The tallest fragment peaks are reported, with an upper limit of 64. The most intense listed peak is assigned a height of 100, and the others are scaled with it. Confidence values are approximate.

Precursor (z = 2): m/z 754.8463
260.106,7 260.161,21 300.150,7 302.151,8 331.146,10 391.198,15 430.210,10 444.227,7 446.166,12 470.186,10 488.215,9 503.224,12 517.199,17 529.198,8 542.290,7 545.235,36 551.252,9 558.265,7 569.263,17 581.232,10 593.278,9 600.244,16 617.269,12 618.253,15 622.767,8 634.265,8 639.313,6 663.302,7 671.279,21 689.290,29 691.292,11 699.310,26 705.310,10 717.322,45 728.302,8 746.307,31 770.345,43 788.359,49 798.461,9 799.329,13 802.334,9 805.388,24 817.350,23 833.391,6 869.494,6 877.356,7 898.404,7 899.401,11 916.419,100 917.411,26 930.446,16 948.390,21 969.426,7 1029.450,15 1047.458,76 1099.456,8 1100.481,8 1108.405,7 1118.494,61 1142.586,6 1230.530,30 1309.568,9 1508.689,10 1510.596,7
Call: VAMQDATAQMAMLQ (confidence 0.99)
Modified residues: none; Chemical formula: C61H105N17O21S3; Theoretical neutral mass: 1507.6833 Da; Intensity explained: 51%; Bond coverage: 9 of 13; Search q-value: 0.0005; Protein match: Aconitate hydratase, mitochondrial (Aco2, Q99KI0); Residues: 96-109; Order not shown by the fragments: V1-M3, A6-T7, L13-Q14
Peak labels:
260.106,7 [internal MQ] 260.161,21 [y2] 300.150,7 [n/a] 302.151,8 [b3] 331.146,10 [n/a] 391.198,15 [y3] 430.210,10 [b4] 444.227,7 [y4-H2O] 446.166,12 [internal AMQD] 470.186,10 [n/a] 488.215,9 [n/a] 503.224,12 [n/a] 517.199,17 [n/a] 529.198,8 [n/a] 542.290,7 [n/a] 545.235,36 [b5] 551.252,9 [n/a] 558.265,7 [n/a] 569.263,17 [n/a] 581.232,10 [n/a] 593.278,9 [y5] 600.244,16 [n/a] 617.269,12 [n/a] 618.253,15 [n/a] 622.767,8 [n/a] 634.265,8 [n/a] 639.313,6 [n/a] 663.302,7 [n/a] 671.279,21 [n/a] 689.290,29 [n/a] 691.292,11 [n/a] 699.310,26 [b7-H2O] 705.310,10 [n/a] 717.322,45 [b7] 728.302,8 [n/a] 746.307,31 [n/a] 770.345,43 [b8-H2O] 788.359,49 [b8] 798.461,9 [n/a] 799.329,13 [n/a] 802.334,9 [n/a] 805.388,24 [n/a] 817.350,23 [n/a] 833.391,6 [n/a] 869.494,6 [n/a] 877.356,7 [n/a] 898.404,7 [b9-H2O] 899.401,11 [n/a] 916.419,100 [b9] 917.411,26 [n/a] 930.446,16 [n/a] 948.390,21 [n/a] 969.426,7 [n/a] 1029.450,15 [b10-H2O] 1047.458,76 [b10] 1099.456,8 [n/a] 1100.481,8 [b11-H2O] 1108.405,7 [n/a] 1118.494,61 [b11] 1142.586,6 [n/a] 1230.530,30 [n/a] 1309.568,9 [n/a] 1508.689,10 [p] 1510.596,7 [n/a]

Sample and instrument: The biological source of the sample is Mus musculus. Sample details: material: sperm from caudal epididymis; time: 8 weeks old; multiplexed genotypes: Tmem232 knockout and wild type. The peptides come from proteins digested with trypsin. Spectra were acquired on timsTOF Pro. Fragment m/z values are singly charged equivalents where a charge could be assigned, and as recorded otherwise.